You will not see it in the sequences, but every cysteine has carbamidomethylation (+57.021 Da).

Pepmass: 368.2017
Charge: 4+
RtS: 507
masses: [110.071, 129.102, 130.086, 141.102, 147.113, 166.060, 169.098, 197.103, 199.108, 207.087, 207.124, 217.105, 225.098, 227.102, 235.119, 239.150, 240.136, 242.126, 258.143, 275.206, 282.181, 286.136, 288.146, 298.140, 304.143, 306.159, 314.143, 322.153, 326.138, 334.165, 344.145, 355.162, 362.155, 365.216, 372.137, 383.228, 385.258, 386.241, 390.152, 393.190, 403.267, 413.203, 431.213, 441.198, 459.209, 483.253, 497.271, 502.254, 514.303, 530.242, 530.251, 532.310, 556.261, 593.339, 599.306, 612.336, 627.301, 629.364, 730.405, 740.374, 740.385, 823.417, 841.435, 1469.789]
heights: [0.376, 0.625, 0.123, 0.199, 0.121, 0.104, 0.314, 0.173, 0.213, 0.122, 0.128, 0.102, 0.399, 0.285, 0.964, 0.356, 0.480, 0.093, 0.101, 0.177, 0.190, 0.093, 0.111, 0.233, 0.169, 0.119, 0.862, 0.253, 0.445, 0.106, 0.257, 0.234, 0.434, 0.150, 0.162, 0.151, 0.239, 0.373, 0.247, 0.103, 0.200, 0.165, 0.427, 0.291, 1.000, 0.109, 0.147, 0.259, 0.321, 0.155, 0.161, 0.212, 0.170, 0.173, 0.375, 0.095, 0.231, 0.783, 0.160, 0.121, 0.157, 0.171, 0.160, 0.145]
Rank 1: PHSHPALTPEQKK
Match confidence: 99%
Calculated mass: 1468.7787 Da
Matched intensity: 71%
Backbone bonds with an ion: 11 of 12
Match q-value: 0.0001
Protein match: Fructose-bisphosphate aldolase A (ALDOA, P00883)
Precursor neutral mass: 1468.778 Da
Peak identities: 110.071: immonium H, 129.102: y1-H2O, 130.086: y1-NH3, 141.102: int(PA-CO), 147.113: y1, 169.098: int(PA), 197.103: int(HS-CO), 199.108: int(TP), 207.087: int(HS-H2O), 207.124: a2, 217.105: b2-H2O, 225.098: int(HS), 227.102: int(PE), 235.119: b2, 258.143: y4-NH3++, 275.206: y2, 282.181: int(PAL), 304.143: b3-H2O, 306.159: int(HPA), 322.153: b3, 344.145: int(HSH-H2O), 355.162: int(PEQ), 362.155: int(HSH), 383.228: int(PALT), 385.258: y3-H2O, 386.241: y3-NH3, 393.190: int(SHPA), 403.267: y3, 431.213: a4, 441.198: b4-H2O, 459.209: b4, 514.303: y4-H2O, 532.310: y4, 556.261: b5, 599.306: a6, 612.336: y5-NH3, 627.301: b6, 629.364: y5, 730.405: y6, 740.385: b7, 823.417: b8-H2O, 841.435: b8, 1469.789: p

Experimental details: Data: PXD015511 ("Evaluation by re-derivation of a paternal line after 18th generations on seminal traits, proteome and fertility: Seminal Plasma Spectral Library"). The origin of the sample is Oryctolagus cuniculus. The study asks whether 18 generations of selection for daily weight gain in a paternal rabbit line changed semen traits, the seminal plasma and sperm proteome, and fertility, by comparing two groups re-derived from vitrified embryos. These runs form a spectral library: a pool of seminal plasma from both groups, split into gel slices and run in data-dependent mode to support later SWATH quantification. Sample conditions: strain: paternal line R; material: seminal plasma; extract: 1D SDS-PAGE gel slices, in-gel trypsin digest. Proteins were cut into peptides with trypsin. Instrument used: TripleTOF 5600.